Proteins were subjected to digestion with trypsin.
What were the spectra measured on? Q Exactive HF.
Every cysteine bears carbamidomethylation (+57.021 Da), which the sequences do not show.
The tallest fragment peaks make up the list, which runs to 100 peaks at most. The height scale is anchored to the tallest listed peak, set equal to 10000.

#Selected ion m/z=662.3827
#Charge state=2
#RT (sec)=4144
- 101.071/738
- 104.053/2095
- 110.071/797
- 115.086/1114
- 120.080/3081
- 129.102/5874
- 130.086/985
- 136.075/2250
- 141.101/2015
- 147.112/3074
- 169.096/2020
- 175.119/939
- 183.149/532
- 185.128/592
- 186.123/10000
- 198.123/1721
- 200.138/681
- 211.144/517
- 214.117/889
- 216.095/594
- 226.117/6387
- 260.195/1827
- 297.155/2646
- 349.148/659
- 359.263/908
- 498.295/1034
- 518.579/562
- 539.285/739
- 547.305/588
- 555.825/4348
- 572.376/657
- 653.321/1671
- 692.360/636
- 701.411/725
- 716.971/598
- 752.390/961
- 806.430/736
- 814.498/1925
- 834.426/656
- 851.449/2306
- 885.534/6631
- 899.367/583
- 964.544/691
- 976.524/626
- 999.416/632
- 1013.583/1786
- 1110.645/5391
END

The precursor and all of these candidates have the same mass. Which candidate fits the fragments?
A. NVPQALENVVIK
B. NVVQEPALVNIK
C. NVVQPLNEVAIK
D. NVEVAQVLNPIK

Candidate A, NVPQALENVVIK.

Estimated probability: 99%
Fragment assignments: 147.112 = y1; 260.195 = y2; 359.263 = y3; 572.376 = y5; 701.411 = y6; 814.498 = y7; 885.534 = y8; 1013.583 = y9; 1110.645 = y10; 555.825 = y10(2+); 214.117 = b2; 752.390 = b7; 129.102 = y1-18; 130.086 = y1-17; 498.295 = y9-18(2+); 186.123 = a2; 185.128 = internal AL; 198.123 = internal PQ-28; 226.117 = internal PQ; 297.155 = internal PQA; 653.321 = internal PQALEN; 101.071 = immonium Q